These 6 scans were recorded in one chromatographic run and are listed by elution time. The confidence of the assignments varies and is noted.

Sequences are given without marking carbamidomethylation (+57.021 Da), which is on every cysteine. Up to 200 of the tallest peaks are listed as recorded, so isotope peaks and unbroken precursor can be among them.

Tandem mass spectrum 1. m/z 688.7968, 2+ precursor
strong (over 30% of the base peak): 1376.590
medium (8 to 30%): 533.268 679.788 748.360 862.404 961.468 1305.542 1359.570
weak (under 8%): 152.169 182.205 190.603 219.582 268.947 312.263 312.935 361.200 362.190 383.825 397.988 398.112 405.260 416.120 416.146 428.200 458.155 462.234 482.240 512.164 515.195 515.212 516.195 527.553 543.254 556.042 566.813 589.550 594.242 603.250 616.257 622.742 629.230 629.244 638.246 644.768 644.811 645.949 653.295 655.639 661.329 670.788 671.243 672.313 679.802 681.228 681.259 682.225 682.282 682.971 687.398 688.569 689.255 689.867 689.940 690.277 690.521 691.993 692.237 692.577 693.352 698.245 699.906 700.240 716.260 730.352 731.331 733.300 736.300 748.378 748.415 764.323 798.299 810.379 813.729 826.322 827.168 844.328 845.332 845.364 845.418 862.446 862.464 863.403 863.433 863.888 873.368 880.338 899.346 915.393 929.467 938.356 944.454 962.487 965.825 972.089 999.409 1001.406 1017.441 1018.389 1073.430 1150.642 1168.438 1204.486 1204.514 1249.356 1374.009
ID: ATY[+79.9663]VNSQATGER (near certain, 99%)
Modifications: phosphorylation on Y3; Bonds covered: 9 of 11; Stretches of unproven order: T9-G10, E11-R12
Peak assignments: 1376.590: precursor; 862.404: y8; 533.268: y5; 679.788: precursor-H2O++; 748.360: y7; 1305.542: y11; 961.468: y9; 515.195: b4; 398.112: b3-H2O; 416.120: b3; 826.322: b7-H2O; 863.403: y8 isotope; 629.230: b5; 1204.486: y10; 716.260: b6; 731.331: y7-NH3; 594.242: y10-NH3++; 661.329: y6; 644.768: y11-NH3++; 730.352: y7-H2O; 845.332: b7 isotope; 844.328: b7; 1073.430: b10; 944.454: y9-NH3; 462.234: y4; 845.364: y8-NH3; 698.245: b6-H2O

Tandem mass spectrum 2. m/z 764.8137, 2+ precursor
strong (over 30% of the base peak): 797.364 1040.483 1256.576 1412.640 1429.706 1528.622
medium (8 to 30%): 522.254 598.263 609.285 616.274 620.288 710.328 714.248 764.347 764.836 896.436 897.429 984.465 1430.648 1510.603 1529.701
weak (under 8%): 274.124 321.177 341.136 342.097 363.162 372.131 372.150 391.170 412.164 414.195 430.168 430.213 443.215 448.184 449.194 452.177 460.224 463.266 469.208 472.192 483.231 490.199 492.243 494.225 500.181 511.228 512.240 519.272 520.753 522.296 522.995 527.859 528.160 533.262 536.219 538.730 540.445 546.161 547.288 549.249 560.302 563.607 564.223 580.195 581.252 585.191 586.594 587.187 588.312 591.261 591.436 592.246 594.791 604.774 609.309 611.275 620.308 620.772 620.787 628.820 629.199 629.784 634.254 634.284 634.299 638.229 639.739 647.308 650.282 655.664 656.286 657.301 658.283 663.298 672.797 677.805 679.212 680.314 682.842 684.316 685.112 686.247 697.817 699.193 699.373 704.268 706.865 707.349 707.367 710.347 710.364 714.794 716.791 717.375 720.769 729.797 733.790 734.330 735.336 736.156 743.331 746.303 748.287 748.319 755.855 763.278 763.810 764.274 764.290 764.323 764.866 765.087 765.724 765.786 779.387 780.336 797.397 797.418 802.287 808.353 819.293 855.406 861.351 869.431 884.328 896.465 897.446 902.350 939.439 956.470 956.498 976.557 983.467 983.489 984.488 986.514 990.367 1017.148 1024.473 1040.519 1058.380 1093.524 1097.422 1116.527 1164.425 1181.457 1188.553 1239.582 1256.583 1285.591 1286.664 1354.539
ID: SSS[+79.9663]FGSVSTSSNSSK (toss-up, 45%); or S[+79.9663]SSFGSVSTSSNSSK (long shot, 30%); or SS[+79.9663]SFGSVSTSSNSSK (long shot, 25%)
Peak assignments (best match): 1528.622: precursor; 1256.576: y13-H3PO4; 797.364: y8; 1040.483: y11; 710.328: y7; 896.436: y9; 609.285: y6; 714.248: b7-H2O; 522.254: y5; 897.446: y9 isotope; 983.467: y10; 520.753: y11++; 492.243: y10++; 321.177: y3; 546.161: b5; 634.284: b7-H3PO4; 819.293: b8; 512.240: y11-NH3++; 483.231: y10-H2O++; 448.184: b5-H3PO4; 1354.539: y13; 780.336: y8-NH3

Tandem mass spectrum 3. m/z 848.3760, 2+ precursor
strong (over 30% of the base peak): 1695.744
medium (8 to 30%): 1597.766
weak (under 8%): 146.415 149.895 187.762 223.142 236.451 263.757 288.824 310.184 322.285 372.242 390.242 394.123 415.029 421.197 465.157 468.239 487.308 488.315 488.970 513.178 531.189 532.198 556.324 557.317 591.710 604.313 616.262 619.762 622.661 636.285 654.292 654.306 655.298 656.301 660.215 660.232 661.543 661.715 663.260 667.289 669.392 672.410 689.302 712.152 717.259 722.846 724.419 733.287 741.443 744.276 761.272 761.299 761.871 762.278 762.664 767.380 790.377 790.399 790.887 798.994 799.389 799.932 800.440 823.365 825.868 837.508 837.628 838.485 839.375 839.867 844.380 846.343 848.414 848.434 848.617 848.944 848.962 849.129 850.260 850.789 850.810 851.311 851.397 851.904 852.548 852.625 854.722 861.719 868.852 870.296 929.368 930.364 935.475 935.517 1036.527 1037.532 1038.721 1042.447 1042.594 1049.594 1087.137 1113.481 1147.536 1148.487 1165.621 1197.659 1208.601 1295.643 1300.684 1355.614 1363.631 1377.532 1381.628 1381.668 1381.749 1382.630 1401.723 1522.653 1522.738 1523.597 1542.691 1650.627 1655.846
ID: TGY[+79.9663]GVEELIS[+79.9663]ALQR (toss-up, 45%); or T[+79.9663]GYGVEELIS[+79.9663]ALQR (long shot, 15%)
Peak assignments (best match): 1695.744: precursor; 799.389: precursor-H3PO4++; 839.867: precursor-NH3++; 839.375: precursor-H2O++; 767.380: y6; 556.324: y5-H3PO4; 487.308: y4; 669.392: y6-H3PO4; 488.315: y4 isotope; 1042.447: b9; 636.285: y5-H2O; 930.364: b8 isotope; 929.368: b8; 654.292: y5

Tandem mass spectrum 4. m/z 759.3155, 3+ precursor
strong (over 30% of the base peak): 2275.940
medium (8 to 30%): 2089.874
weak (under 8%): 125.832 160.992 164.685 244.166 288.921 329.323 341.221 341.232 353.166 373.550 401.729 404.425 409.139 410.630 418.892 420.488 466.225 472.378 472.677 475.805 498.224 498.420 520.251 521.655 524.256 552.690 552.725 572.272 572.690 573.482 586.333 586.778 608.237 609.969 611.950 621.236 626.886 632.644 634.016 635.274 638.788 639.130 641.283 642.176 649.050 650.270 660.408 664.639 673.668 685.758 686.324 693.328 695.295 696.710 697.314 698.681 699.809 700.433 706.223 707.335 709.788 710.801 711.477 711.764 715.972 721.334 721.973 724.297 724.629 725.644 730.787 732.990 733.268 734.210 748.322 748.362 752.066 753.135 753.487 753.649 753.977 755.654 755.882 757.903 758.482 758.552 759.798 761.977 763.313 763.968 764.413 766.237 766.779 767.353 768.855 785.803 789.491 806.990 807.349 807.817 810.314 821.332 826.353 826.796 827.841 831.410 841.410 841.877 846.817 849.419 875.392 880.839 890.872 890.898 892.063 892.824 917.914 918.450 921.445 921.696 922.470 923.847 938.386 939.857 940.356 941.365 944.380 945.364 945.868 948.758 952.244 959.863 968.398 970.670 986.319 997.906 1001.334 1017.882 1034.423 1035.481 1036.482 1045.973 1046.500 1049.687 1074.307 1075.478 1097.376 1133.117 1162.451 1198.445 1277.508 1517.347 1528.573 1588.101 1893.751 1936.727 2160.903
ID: DAPVDHLGTEHCY[+79.9663]DSSAPPK (likely, 80%); or DAPVDHLGTEHCYDSS[+79.9663]APPK (long shot, 5%); or DAPVDHLGTEHCYDS[+79.9663]SAPPK (long shot, 5%)
Peak assignments (best match): 2275.940: precursor; 2089.874: y18; 1893.751: y16; 2160.903: y19; 1528.573: y13; 753.649: precursor-NH3+++; 621.236: y10++; 341.221: y3; 923.847: b16-H2O++; 586.778: b11++; 685.758: y11++; 748.362: b7; 244.166: y2; 944.380: y8; 635.274: b6; 821.332: y14++; 498.224: b5; 753.977: precursor-NH3+++ isotope; 1036.482: b10 isotope; 1035.481: b10

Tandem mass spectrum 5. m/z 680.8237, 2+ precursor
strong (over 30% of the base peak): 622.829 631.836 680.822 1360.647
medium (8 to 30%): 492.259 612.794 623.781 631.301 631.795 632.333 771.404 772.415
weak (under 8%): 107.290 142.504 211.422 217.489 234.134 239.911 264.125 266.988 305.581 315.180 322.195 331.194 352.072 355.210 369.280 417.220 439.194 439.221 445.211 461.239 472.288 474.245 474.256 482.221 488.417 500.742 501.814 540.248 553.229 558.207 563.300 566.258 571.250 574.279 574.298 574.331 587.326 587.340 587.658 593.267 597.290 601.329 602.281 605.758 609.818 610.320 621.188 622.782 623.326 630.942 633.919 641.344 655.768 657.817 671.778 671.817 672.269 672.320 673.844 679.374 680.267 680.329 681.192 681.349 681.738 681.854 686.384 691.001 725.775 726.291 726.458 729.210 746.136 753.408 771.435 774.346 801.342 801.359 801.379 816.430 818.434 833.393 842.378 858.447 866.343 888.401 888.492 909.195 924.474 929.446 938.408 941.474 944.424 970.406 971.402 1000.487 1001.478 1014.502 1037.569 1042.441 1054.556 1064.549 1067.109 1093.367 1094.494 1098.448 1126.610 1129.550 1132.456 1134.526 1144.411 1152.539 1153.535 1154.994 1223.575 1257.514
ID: HALTS[+79.9663]PSLGGQGR (likely, 80%); or HALT[+79.9663]SPSLGGQGR (long shot, 15%)
Peak assignments (best match): 680.822: precursor++; 631.836: precursor-H3PO4++; 771.404: y8; 632.333: precursor-H3PO4++ isotope; 492.259: b5-H3PO4; 1152.539: y11; 671.817: precursor-H2O++; 474.245: y5; 672.320: precursor-H2O++ isotope; 941.474: y10-H3PO4; 1054.556: y11-H3PO4; 417.220: y4; 944.424: b9; 563.300: y12-H3PO4++; 938.408: y9; 587.326: y6; 1153.535: y11 isotope; 1223.575: y12; 1134.526: y11-H2O

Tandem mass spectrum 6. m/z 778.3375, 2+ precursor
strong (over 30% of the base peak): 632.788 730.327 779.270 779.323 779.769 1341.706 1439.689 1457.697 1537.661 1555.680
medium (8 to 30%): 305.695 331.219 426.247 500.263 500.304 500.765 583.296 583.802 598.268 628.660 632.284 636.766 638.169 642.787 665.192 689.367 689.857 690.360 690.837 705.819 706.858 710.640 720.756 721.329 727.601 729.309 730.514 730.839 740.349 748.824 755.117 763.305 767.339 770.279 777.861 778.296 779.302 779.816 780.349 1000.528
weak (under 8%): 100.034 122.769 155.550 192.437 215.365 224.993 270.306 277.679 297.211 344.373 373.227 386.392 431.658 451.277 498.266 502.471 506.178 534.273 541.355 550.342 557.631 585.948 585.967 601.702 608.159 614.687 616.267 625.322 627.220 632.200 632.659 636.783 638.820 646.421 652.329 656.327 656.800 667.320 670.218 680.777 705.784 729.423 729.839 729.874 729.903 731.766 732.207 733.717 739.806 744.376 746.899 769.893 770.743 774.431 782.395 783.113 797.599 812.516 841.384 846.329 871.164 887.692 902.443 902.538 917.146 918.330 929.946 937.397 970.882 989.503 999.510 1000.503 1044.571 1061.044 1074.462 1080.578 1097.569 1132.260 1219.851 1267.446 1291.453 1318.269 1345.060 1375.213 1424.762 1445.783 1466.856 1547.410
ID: EYPS[+79.9663]PPPS[+79.9663]PLRR (very likely, 90%)
Modifications: phosphorylation on S4 and phosphorylation on S8; Bonds covered: 4 of 11; Stretches of unproven order: E1-Y2, P3-S4, P5-S8, P9-L10
Peak assignments: 632.284: y10++; 500.263: y8++; 583.296: y10-H3PO4++; 583.802: y10-H3PO4++ isotope; 331.219: y2; 541.355: y4; 999.510: y8

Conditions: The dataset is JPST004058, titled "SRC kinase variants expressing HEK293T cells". Sample source (organism): Homo sapiens. Conditions of this sample: strain: HEK293T; material: cell lysate; extract: TiO2 phosphopeptide enrichment. Enzyme used for proteolysis: trypsin.